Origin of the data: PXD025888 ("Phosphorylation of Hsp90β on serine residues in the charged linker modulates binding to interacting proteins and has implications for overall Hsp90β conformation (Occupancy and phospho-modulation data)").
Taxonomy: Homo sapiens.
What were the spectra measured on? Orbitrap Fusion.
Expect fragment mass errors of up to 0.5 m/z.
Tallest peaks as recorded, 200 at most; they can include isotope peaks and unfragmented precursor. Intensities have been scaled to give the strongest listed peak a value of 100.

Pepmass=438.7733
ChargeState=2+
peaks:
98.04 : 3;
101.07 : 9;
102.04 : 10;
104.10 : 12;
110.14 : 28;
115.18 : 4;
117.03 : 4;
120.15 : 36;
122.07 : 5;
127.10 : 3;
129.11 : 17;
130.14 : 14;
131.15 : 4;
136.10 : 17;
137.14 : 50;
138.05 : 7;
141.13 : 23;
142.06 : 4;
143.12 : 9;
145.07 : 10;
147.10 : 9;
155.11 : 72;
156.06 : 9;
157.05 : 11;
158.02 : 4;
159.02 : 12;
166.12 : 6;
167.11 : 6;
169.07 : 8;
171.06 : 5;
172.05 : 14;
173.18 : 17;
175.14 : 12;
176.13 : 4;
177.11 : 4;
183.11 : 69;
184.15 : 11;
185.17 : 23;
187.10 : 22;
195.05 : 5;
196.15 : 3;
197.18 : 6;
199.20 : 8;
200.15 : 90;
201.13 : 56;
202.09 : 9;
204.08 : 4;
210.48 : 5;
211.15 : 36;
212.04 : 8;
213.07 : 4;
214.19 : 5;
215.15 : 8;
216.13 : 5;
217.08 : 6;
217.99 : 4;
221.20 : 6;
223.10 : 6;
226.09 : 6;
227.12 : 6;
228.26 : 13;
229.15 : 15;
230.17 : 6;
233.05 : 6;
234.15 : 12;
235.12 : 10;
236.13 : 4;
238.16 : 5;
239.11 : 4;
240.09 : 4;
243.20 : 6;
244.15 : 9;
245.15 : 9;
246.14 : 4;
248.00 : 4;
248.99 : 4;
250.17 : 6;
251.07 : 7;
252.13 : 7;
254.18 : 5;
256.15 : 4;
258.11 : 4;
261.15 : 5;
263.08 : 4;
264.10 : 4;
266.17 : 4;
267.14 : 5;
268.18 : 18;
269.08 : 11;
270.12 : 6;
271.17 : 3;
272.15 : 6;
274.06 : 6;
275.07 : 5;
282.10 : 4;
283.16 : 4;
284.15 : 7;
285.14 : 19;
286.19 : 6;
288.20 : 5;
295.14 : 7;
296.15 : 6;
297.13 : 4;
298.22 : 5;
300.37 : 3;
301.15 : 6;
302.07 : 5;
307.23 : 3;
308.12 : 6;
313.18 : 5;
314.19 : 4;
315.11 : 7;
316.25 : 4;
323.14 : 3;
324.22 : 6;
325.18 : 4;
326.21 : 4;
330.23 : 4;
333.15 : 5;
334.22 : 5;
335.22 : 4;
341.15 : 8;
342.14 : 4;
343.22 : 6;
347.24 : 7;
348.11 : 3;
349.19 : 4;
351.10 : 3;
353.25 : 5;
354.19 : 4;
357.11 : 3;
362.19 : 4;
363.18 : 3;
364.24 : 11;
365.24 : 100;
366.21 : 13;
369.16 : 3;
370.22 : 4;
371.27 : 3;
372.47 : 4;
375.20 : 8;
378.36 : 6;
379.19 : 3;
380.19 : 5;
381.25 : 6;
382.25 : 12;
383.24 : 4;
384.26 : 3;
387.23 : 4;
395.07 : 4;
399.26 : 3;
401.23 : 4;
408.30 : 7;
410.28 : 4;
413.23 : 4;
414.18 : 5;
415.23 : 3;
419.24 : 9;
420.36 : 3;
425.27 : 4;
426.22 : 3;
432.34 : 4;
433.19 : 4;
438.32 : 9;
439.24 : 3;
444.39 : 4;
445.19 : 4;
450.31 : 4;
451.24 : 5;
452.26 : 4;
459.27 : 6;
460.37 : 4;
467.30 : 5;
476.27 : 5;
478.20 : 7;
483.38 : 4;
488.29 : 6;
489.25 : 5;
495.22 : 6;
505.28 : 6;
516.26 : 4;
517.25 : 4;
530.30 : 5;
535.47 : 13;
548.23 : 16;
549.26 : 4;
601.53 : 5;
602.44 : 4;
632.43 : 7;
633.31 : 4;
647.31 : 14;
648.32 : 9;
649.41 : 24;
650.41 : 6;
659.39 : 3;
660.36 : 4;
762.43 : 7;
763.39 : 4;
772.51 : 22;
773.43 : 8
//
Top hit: NLNGLPIK[Label:13C(6)15N(2)]
Assignment confidence: high, 99%
Runners-up: none close
Modified residues: a heavy SILAC label on K8 | Elemental formula: C33[13C]6H69N9[15N]2O11 | From protein: Disks large-associated protein 5 (DLGAP5, Q15398) | Residues: 404-411 | Species: Homo sapiens
Identified fragments: y1 155.11; y2 268.18; y3 365.24; y5 535.47; y6 649.41; b2 228.26; y1-H2O 137.14; b2-NH3 211.15; a2 200.15; y3 M+1 366.21; y6 M+1 650.41